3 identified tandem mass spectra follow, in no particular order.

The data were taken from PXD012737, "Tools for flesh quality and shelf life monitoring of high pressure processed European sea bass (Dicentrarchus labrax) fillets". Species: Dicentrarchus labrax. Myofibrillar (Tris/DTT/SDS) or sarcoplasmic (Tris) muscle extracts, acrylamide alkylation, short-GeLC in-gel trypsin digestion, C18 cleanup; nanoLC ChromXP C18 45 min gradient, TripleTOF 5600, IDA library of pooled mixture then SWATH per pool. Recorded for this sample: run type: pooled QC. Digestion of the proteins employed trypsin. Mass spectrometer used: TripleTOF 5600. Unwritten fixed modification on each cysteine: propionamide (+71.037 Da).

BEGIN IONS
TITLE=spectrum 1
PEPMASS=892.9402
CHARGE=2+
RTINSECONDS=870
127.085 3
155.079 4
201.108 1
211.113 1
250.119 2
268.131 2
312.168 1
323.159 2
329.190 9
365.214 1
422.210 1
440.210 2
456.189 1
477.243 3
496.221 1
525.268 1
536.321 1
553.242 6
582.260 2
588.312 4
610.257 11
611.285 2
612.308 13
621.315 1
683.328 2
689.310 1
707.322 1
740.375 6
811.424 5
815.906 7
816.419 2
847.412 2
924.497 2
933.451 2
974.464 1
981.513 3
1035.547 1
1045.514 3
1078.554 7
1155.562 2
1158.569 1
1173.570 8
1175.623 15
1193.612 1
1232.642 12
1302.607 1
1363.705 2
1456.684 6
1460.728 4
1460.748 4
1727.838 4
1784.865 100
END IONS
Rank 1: GPP[+15.9949]GPMGPPGLAGAPGEPGR
P(correct): 0.85
Could also be: GPPGPM[+15.9949]GPPGLAGAPGEPGR (0.15)
Matched peaks for the leading candidate: 127.085 = a(2)+, 155.079 = b(2)+, 250.119 = b(3)-H2O+, 268.131 = b(3)+, 312.168 = y(3)-NH3+, 329.190 = y(3)+, 422.210 = b(5)+, 456.189 = internal P[+15.9949]GPMG, 496.221 = internal PP[+15.9949]GPM, 553.242 = b(6)+, 588.312 = y(13)++, 610.257 = b(7)+, 612.308 = y(6)+, 689.310 = b(8)-H2O+, 707.322 = b(8)+, 740.375 = y(8)+, 815.906 = y(18)++, 924.497 = y(10)+, 974.464 = b(11)+, 981.513 = y(11)+, 1045.514 = b(12)+, 1078.554 = y(12)+, 1155.562 = b(14)-H2O+, 1158.569 = y(13)-NH3+, 1173.570 = b(14)+, 1175.623 = y(13)+, 1232.642 = y(14)+, 1363.705 = y(15)+, 1456.684 = b(17)+, 1460.728 = y(16)+, 1727.838 = y(19)+, 1784.865 = p+

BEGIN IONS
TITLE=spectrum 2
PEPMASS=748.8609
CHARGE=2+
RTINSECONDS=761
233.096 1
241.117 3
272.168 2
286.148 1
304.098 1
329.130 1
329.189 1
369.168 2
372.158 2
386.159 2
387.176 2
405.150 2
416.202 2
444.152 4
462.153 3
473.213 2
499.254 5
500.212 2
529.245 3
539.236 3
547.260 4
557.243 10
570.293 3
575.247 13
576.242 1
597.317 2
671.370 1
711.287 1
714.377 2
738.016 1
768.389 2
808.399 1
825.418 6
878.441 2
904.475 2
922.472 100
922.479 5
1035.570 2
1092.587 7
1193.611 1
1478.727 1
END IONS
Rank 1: DGMTGLPGPTGPSGPR
P(correct): 0.99
Matched peaks: 233.096 = internal MT, 272.168 = y(2)+, 304.098 = b(3)+, 329.189 = y(3)+, 405.150 = b(4)+, 444.152 = b(5)-H2O+, 557.243 = b(6)-H2O+, 570.293 = y(6)+, 575.247 = b(6)+, 597.317 = y(13)++, 768.389 = y(8)+, 808.399 = y(9)-NH3+, 825.418 = y(9)+, 904.475 = y(10)-H2O+, 922.472 = y(10)+, 1035.570 = y(11)+, 1092.587 = y(12)+, 1193.611 = y(13)+

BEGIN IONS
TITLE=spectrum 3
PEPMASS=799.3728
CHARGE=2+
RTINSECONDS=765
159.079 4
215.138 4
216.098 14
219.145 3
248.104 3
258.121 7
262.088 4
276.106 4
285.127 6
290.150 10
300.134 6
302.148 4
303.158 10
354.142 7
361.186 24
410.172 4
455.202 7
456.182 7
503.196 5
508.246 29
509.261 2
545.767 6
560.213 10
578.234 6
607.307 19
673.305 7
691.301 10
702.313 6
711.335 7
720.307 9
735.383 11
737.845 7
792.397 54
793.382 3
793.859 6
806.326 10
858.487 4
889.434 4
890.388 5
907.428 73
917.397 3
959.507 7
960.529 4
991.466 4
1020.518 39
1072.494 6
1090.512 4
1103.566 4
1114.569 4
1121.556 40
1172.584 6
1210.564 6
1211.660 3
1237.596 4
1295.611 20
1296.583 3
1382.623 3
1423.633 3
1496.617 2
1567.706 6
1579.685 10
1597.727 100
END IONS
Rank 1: TGGSCTLDGQVFADR
P(correct): 0.90
Matched peaks: 159.079 = b(2)+, 215.138 = internal TL, 216.098 = b(3)+, 262.088 = internal SC, 290.150 = y(2)+, 361.186 = y(3)+, 508.246 = y(4)+, 560.213 = b(6)-H2O+, 578.234 = b(6)+, 673.305 = b(7)-H2O+, 691.301 = b(7)+, 711.335 = y(13)-H2O++, 735.383 = y(6)+, 792.397 = y(7)+, 806.326 = b(8)+, 890.388 = y(8)-NH3+, 907.428 = y(8)+, 1020.518 = y(9)+, 1103.566 = y(10)-H2O+, 1121.556 = y(10)+, 1295.611 = y(11)+, 1382.623 = y(12)+, 1423.633 = b(14)+, 1597.727 = p+